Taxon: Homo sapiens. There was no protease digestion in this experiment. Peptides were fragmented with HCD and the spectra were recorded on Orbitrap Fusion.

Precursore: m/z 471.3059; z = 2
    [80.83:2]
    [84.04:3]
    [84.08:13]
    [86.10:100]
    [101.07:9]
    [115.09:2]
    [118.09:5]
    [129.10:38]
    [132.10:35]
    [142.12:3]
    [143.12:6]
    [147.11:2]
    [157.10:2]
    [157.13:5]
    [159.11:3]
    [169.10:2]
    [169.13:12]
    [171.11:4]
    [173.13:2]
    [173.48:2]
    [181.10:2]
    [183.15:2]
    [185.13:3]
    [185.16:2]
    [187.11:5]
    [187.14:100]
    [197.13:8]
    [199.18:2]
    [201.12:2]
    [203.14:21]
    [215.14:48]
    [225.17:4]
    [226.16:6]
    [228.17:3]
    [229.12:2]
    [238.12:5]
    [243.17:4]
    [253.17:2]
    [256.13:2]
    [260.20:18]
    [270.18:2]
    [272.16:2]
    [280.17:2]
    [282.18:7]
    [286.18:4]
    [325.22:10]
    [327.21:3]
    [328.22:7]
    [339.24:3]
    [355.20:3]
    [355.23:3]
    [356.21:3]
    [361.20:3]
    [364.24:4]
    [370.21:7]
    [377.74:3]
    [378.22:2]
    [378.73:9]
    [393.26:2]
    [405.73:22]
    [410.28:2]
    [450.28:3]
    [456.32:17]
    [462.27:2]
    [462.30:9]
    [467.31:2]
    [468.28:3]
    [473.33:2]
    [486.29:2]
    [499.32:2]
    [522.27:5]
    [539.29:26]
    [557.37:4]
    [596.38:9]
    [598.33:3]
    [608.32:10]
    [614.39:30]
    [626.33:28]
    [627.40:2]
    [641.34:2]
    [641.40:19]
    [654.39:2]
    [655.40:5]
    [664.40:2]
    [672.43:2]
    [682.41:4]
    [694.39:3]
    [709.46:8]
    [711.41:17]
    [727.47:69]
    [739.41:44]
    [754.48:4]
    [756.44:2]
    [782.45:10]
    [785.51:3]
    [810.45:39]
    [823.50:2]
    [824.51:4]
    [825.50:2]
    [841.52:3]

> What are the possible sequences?
- TLIGTPVKI: secure, 99%

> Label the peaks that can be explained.
* 132.10 = y1
* 260.20 = y2
* 456.32 = y4
* 557.37 = y5
* 614.39 = y6
* 727.47 = y7
* 364.24 = y7 2+
* 215.14 = b2
* 328.22 = b3
* 486.29 = b5
* 682.41 = b7
* 243.17 = y2-NH3
* 270.18 = y5-H2O 2+
* 596.38 = y6-H2O
* 709.46 = y7-H2O
* 355.23 = y7-H2O 2+
* 197.13 = b2-H2O
* 468.28 = b5-H2O
* 664.40 = b7-H2O
* 187.14 = a2
* 462.30 = p-H2O 2+
* 143.12 = internal IG-CO
* 171.11 = internal IG
* 228.17 = internal VK
* 238.12 = internal GTP-H2O
* 256.13 = internal GTP
* 272.16 = internal IGT
* 325.22 = internal PVK
* 355.20 = internal GTPV
* 84.08 = imm K-NH3
* 86.10 = imm L/I
Apparently also in the isolation window: RLGPDSLAL, charge 2, m/z 471.27; its peaks: y2 203.14, b3 327.21, b5 539.29, b6 626.33, b7 739.41, b8 810.45